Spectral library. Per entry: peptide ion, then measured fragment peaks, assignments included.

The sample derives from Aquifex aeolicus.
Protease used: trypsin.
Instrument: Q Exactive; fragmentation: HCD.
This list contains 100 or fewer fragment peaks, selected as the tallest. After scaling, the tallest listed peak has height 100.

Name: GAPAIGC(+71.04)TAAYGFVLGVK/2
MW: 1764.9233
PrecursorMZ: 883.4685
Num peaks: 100
150.746 5
150.857 3
157.133 5 internal AI-CO
169.097 44 internal AP
175.119 7
185.128 10 internal AI
186.123 9
187.144 32
199.180 3
201.123 4
215.139 29
217.138 3
219.150 12 internal FV-CO
221.093 4 internal YG
226.118 27 b3
244.165 6
246.155 3
246.181 3 y2
247.143 9 internal FV
249.089 4
254.186 8
269.160 15 a4
277.155 4
282.181 19 internal PAI
297.155 63 b4
298.212 5
303.202 12 y3
311.207 5
339.202 12 internal PAIG
341.182 3
354.176 6
362.208 14
365.219 3
377.194 3
382.244 13 a5
410.242 16 b5
416.289 12 y4
432.237 5
439.265 6 a6
442.275 3
461.274 3
467.261 5 b6
485.255 4
513.249 5 internal PAIGC(+71.04)
515.355 8 y5
587.374 3
595.300 7
596.295 6
641.320 3
662.427 6 y6
719.444 23 y7
756.374 3
758.367 8
759.356 5
791.378 4
810.431 6 y16-H2O++
817.357 3
819.439 49 y16++
829.398 9
834.471 3
848.571 3
906.402 8
919.436 3
939.586 10
944.425 7
945.435 9
953.548 24 y9
976.454 3
1005.458 11
1024.581 25 y10
1054.505 3
1073.468 9
1111.506 3
1118.539 7
1123.538 3
1125.632 31 y11
1157.532 3
1174.524 14
1175.516 15
1211.594 4
1222.595 3
1247.623 3
1286.557 8
1299.674 22 y12
1301.699 4
1303.560 19
1304.574 34
1306.573 3
1356.696 100 y13
1402.634 9
1403.627 11
1419.725 4
1420.752 4
1467.672 5
1468.700 5
1469.781 24 y14
1540.809 6 y15
1549.688 7
1550.698 15
1747.619 3
Posterior probability: 0.90